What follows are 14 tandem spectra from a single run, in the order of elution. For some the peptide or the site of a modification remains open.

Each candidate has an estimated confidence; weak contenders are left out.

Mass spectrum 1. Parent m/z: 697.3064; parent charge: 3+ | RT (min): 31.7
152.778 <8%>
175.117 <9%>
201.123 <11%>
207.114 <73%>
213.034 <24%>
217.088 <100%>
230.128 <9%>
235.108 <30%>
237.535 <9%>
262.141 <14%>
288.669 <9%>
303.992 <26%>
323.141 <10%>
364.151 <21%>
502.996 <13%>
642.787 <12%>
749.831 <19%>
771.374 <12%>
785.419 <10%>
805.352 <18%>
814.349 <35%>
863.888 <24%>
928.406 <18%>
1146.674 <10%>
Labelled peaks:
mz,ion
175.117,y1 +R
207.114,y3 2+ +HT
771.374,y7
642.787,y12 2+
749.831,y14 2+ +DV
814.349,y15 2+ +E
863.888,y16 2+ +V
928.406,y17 2+ +E
235.108,b2 +SF
364.151,b3 +E
805.352,y15-H2O 2+
Putative peptide: SFEVEDVDSSSHSSSPHTR - 90%

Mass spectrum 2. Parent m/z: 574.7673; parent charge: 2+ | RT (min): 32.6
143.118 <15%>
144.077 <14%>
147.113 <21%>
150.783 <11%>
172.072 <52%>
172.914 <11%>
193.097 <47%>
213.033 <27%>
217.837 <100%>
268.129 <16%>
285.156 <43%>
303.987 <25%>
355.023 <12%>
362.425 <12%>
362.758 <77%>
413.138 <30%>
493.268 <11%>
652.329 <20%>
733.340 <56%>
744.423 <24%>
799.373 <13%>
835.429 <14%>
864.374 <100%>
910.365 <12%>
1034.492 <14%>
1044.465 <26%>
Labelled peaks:
mz,ion
147.113,y1 +K
733.340,y6
864.374,y7 +M
1034.492,y9 +GL
172.072,b2 +NG
285.156,b3 +L
268.129,b3-NH3
144.077,a2
Putative peptide: NGLMNEDVEK - 99%

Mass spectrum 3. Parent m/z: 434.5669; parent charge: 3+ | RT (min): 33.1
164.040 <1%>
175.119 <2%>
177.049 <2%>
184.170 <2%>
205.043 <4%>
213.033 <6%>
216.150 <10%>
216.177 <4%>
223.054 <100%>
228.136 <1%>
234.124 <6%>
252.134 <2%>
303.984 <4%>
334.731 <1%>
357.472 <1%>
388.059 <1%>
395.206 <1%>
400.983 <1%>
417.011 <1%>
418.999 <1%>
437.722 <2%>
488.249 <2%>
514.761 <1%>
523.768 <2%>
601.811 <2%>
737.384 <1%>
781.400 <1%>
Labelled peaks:
mz,ion
737.384,y6
437.722,y7 2+ +H
488.249,y8 2+ +T
523.768,y9 2+ +A
601.811,y11 2+ +GV
514.761,y9-H2O 2+
Putative peptide: VGVATHFVQSEK - 90%

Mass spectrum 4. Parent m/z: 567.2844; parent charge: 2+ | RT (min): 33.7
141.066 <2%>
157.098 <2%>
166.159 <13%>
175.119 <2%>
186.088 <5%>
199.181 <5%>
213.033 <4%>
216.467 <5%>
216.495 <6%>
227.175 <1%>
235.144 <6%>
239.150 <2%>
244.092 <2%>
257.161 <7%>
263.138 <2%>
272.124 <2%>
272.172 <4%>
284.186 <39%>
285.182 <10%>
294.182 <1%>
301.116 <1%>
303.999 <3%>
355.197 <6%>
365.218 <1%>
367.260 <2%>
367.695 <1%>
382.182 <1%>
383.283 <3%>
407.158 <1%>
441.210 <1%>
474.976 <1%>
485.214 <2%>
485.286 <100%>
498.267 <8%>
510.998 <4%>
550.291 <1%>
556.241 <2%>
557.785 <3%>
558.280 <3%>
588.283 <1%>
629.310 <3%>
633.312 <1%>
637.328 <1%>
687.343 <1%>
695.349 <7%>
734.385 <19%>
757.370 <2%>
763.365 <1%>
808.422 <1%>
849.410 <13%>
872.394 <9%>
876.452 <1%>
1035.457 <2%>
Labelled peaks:
mz,ion
294.182,y2 +FK
365.218,y3 +A
550.291,y5 +NA
637.328,y6 +S
734.385,y7 +P
367.695,y7 2+
849.410,y8 +D
186.088,b3 +GAG
558.280,prec-H2O 2+
Putative peptide: GAGVDPSNAAFK - 90%

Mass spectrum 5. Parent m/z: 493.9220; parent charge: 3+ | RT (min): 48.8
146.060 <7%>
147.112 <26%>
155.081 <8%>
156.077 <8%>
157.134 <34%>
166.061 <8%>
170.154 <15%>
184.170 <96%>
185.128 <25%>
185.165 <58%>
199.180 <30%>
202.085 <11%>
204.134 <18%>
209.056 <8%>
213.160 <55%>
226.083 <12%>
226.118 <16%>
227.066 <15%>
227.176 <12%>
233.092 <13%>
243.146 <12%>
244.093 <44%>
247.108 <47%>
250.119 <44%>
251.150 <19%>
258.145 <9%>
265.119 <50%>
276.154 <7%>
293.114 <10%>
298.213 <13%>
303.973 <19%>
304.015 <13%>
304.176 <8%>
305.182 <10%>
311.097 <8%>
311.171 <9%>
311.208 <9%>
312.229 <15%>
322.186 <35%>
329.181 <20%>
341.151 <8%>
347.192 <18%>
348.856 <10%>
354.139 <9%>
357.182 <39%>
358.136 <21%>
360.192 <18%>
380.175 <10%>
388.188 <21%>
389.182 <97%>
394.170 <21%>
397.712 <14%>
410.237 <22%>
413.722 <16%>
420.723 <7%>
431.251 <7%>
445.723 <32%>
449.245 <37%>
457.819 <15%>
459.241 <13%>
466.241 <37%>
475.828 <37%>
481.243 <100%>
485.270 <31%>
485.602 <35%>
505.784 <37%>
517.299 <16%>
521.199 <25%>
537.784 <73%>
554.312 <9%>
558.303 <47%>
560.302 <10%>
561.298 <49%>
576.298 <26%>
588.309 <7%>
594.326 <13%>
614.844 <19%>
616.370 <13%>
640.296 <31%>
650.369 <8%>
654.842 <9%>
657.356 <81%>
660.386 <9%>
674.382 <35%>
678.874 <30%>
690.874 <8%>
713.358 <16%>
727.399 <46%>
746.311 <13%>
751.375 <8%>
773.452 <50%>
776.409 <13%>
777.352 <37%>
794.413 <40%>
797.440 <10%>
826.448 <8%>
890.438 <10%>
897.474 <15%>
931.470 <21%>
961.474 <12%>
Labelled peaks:
mz,ion
147.112,y1 +K
204.134,y2 +G
305.182,y3 +T
640.296,y6 +M(ox)TS
777.352,y7 +H
389.182,y7 2+
890.438,y8 +L
445.723,y8 2+
961.474,y9 +A
481.243,y9 2+
537.784,y10 2+ +I
594.326,y11 2+ +I
293.114,b2 +EY
576.298,y6-CH4SO
713.358,y7-CH4SO
357.182,y7-CH4SO 2+
380.175,y7-H2O 2+
413.722,y8-CH4SO 2+
897.474,y9-CH4SO
449.245,y9-CH4SO 2+
505.784,y10-CH4SO 2+
388.188,b3-H2O
265.119,a2
298.213,internal-IIA
322.186,internal-ALH
Putative peptide: EYIIALHM(ox)TSTGK - 99%

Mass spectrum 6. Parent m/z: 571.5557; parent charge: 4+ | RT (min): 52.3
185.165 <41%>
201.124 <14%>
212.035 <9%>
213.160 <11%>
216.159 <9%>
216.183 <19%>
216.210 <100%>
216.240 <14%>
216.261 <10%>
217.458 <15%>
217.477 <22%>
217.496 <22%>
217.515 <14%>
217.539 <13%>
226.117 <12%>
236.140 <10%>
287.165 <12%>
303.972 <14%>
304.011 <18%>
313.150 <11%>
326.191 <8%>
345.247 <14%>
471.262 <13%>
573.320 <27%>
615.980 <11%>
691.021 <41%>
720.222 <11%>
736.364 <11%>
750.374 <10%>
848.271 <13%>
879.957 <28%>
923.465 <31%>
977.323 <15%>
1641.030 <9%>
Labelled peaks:
mz,ion
471.262,y4
236.140,y4 2+
879.957,y16 2+
923.465,y17 2+ +S
615.980,y17 3+
691.021,y19 3+ +PQ
213.160,b2 +VI
736.364,b7-NH3
185.165,a2
313.150,internal-PQS
Putative peptide: VIPQSPMHLRPPSAAETPAQR - 60%

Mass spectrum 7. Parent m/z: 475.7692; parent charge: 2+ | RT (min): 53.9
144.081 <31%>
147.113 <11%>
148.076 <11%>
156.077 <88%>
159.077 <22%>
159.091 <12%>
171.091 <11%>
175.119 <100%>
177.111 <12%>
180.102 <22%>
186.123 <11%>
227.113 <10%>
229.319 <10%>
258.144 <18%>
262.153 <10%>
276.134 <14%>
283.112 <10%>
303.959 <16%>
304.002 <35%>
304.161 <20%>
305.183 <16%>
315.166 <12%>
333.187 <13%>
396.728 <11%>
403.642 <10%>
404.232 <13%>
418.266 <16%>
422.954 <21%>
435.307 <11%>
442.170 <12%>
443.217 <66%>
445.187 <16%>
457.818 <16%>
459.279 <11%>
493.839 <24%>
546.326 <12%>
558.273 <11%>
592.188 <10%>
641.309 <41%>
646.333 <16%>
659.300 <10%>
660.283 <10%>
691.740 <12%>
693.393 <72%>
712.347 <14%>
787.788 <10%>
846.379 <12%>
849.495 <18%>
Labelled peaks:
mz,ion
147.113,y1 +K
305.183,y3 +TG
418.266,y4 +L
546.326,y5 +Q
693.393,y6 +F
159.077,b2 +TG
258.144,b3 +V
186.123,y2-H2O
Putative peptide: TGVFQLTGK - 99%

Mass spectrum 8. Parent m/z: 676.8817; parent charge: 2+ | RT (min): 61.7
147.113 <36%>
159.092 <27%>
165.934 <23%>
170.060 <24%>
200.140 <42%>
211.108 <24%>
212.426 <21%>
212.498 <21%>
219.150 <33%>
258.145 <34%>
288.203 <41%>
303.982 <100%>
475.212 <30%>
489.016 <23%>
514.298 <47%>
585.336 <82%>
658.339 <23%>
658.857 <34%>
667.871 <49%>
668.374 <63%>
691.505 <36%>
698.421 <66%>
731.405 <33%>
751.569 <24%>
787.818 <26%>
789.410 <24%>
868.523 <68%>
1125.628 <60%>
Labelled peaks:
mz,ion
288.203,y2 +IR
514.298,y4 +PE
585.336,y5 +A
698.421,y6 +I
868.523,y8 +GL
1125.628,y10 +QE
211.108,b2-NH3
200.140,a2
667.871,prec-H2O 2+
668.374,prec-H2O 2+ iso1
Putative peptide: QVQEGLIAPEIR - 99%

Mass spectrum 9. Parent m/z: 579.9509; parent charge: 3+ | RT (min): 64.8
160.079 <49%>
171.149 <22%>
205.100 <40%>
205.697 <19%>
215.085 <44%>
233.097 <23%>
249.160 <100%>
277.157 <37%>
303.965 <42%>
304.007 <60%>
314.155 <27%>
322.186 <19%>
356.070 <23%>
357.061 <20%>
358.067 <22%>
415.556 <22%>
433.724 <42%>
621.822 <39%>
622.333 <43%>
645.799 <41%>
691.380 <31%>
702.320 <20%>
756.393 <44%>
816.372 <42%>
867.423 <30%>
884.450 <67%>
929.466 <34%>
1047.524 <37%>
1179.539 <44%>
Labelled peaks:
mz,ion
322.186,y2 +FR
702.320,y5 +DQH
816.372,y6 +N
929.466,y7 +I
1179.539,y9 +SY
233.097,b2 +MT
645.799,y10-NH3 2+
215.085,b2-H2O
314.155,b3-H2O
205.100,a2
Putative peptide: MTVVQSYINDQHFR - 90%

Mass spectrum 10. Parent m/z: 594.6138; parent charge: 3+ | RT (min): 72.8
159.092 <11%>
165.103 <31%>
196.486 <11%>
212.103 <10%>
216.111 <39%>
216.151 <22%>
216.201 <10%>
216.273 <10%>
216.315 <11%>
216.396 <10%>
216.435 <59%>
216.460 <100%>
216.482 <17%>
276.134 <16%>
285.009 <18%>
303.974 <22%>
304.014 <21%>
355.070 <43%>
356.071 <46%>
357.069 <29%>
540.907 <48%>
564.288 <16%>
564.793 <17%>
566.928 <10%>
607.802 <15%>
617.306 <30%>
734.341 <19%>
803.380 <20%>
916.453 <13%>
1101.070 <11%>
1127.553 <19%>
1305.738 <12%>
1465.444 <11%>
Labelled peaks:
mz,ion
617.306,y5
803.380,y6 +W
916.453,y7 +L
1127.553,y9 +PN
564.288,y9 2+
607.802,y10 2+ +S
276.134,b2 +FQ
159.092,W immonium
564.793,y9 2+ iso1
Putative peptide: FQEYSPNLWGHEFK - 90%

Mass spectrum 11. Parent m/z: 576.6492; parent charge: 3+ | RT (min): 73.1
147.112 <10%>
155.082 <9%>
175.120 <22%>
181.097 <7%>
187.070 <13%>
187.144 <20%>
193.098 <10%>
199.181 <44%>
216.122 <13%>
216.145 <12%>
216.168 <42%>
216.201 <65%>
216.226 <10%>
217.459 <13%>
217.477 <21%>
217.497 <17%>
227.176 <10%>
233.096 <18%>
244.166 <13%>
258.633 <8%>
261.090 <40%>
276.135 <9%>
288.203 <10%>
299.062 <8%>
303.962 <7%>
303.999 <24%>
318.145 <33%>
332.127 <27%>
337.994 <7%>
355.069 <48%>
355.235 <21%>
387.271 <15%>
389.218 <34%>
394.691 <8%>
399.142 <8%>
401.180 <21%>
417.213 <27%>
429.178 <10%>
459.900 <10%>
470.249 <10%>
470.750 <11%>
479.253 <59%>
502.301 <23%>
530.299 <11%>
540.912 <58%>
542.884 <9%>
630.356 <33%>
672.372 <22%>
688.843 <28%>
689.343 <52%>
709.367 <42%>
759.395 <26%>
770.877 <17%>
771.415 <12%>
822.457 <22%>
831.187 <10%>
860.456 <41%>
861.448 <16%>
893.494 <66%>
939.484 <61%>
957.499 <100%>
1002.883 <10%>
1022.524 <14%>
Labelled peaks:
mz,ion
175.120,y1 +R
288.203,y2 +L
387.271,y3 +V
502.301,y4 +D
630.356,y5 +Q
759.395,y6 +E
860.456,y7 +T
957.499,y8 +P
479.253,y8 2+
227.176,b2 +LI
355.235,b3 +Q
672.372,b6 +PGY
939.484,y8-H2O
470.249,y8-H2O 2+
199.181,a2
318.145,internal-PGY
417.213,internal-PGYV
470.750,y8-H2O 2+ iso1
Putative peptide: LIQPGYVPTEQDVLR - 99%
Another precursor seems to contribute: MEALGQFVMK (2+, m/z 577.29): y1 147.112, b2 261.090, b3 332.127, y6 709.367, y7 822.457, y8 893.494

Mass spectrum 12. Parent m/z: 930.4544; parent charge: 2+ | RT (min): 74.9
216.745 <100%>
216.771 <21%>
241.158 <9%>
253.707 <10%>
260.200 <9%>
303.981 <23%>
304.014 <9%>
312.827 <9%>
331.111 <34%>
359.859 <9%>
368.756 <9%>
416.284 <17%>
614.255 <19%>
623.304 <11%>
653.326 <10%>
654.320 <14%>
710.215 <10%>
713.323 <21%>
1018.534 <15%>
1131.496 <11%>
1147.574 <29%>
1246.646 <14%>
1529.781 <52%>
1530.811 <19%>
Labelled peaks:
mz,ion
260.200,y2 +LK
416.284,y4 +GV
1018.534,y10
1147.574,y11 +E
1246.646,y12 +V
614.255,b5
713.323,b6 +V
Putative peptide: DFVDHVESVDSVDGVLK - 90%

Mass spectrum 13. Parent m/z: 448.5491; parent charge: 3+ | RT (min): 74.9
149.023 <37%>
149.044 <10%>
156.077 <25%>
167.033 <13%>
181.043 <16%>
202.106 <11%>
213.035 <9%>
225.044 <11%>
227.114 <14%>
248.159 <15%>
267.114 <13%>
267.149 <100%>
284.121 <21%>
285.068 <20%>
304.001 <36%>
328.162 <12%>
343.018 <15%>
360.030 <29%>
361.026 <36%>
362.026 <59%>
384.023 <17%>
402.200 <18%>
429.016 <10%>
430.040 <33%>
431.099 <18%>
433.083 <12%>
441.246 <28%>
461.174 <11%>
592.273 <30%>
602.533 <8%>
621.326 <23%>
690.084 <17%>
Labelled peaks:
mz,ion
248.159,y2 +TK
621.326,y5 +EML
267.114,b2 +EH
592.273,b5 +PDI
461.174,b4-H2O
Putative peptide: EHPDIMEMLTK - 90%

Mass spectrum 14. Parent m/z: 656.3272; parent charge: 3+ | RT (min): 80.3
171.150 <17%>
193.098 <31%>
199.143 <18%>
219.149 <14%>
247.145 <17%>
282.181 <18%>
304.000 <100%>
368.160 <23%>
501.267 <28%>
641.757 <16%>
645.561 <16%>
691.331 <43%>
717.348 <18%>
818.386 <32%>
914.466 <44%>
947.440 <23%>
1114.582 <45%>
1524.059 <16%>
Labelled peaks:
mz,ion
501.267,y4
717.348,y6 +TD
818.386,y7 +T
947.440,y8 +E
368.160,b3 +GYF
193.098,a2
Putative peptide: GYFVEPTIIETTDPQEK - 90%

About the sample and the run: The sample analysed here came from Danio rerio. Study of the role of Bbs1/BBSome in zebrafish photoreceptor outer segment protein composition. Outer segments were mechanically isolated and sucrose-gradient enriched from adult (5 month) zygotic bbs1 mutants and wild-type sibling controls (4 pooled samples each) and analysed by label-free quantitative proteomics. Experimental condition: material: photoreceptor outer segments (retina); genotype: wild type sibling; time: adult, 5 months; extract: sucrose gradient enriched outer segments. Proteolysis was carried out with trypsin. Instrument used: Q Exactive HF. Fragmentation used: HCD.